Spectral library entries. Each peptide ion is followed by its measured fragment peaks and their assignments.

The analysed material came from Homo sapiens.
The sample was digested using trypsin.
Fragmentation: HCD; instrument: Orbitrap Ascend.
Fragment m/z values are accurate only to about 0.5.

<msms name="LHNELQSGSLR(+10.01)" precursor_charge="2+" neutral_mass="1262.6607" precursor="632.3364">
<m_z>129.15 166.07 175.09 185.09 201.13 213.03 217.10 223.07 234.12 244.13 251.11 252.19 256.10 257.17 284.19 285.15 324.12 333.23 348.07 349.26 365.25 381.28 388.08 389.15 399.32 406.10 420.15 421.03 442.24 452.72 458.34 462.19 472.49 474.99 478.90 479.98 486.19 503.38 519.24 529.24 567.27 570.43 571.40 575.84 579.68 580.50 587.33 588.48 596.22 597.33 600.87 605.16 608.39 610.18 614.44 615.35 623.50 657.46 705.89 770.51 807.51 899.57 904.52 1013.56</m_z>
<int>0.162 0.115 0.108 0.133 0.090 0.096 0.092 0.205 0.295 0.146 0.539 0.113 0.123 0.122 0.115 0.141 0.201 0.087 0.098 0.220 0.121 0.120 0.121 0.114 0.095 0.438 0.143 0.099 0.088 0.282 0.111 0.087 0.090 0.088 0.115 0.087 0.111 0.104 0.138 0.193 0.131 0.094 0.088 0.640 0.441 0.108 0.175 0.120 0.099 0.106 0.130 0.097 0.121 0.144 0.456 0.522 0.221 0.096 0.104 0.324 0.350 0.337 0.133 1.000</int>
<annotation>"" "" "" "y1" "" "" "" "a2" "" "" "b2" "" "" "" "" "" "" "" "b3-NH3" "" "b3" "" "" "" "" "" "" "" "y4" "" "" "" "" "" "" "" "" "" "" "y5" "" "" "" "y10^2" "" "" "" "" "" "" "" "" "" "" "" "" "precursor-H2O^2" "y6" "" "y7" "" "y8" "" "y9"</annotation>
</msms>
Match confidence: almost certain

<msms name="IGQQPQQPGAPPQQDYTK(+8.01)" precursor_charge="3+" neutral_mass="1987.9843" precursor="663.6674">
<m_z>155.08 171.06 199.07 200.12 221.10 226.02 227.08 260.12 261.08 299.24 309.18 313.08 331.04 354.18 384.05 397.17 398.26 402.28 403.16 415.35 419.20 427.26 444.18 451.26 456.12 481.32 491.39 492.63 499.36 508.38 516.23 524.19 562.39 566.51 597.32 610.93 640.19 641.46 652.31 654.47 705.47 706.48 712.33 729.38 752.59 773.06 780.47 800.54 818.53 819.59 882.50 883.49 887.45 889.55 890.67 983.53 984.50 997.57 998.43 1098.54 1099.56 1100.60 1128.52 1209.58</m_z>
<int>0.157 0.120 0.387 0.099 0.143 0.160 0.120 0.267 0.103 0.086 0.137 0.115 0.176 0.154 0.090 0.106 0.098 0.118 0.103 0.123 0.093 0.175 0.132 0.083 0.076 0.120 0.147 0.618 0.090 0.155 0.102 0.076 0.077 0.134 0.092 1.000 0.118 0.116 0.133 0.165 0.222 0.250 0.090 0.078 0.087 0.106 0.209 0.101 0.193 0.292 0.094 0.103 0.483 0.140 0.268 0.084 0.706 0.113 0.097 0.105 0.386 0.116 0.099 0.130</int>
<annotation>"y1" "b2" "" "" "" "" "" "" "" "b3" "" "" "" "" "" "" "" "" "" "" "y3" "b4" "" "" "" "" "" "y8^2" "" "" "y4-H2O" "b5" "" "" "" "" "" "" "b6" "" "" "" "" "" "" "y14-H2O^2" "b7" "" "" "" "" "" "y7" "" "" "" "y8" "" "" "" "" "" "" "y11"</annotation>
</msms>
Match confidence: almost certain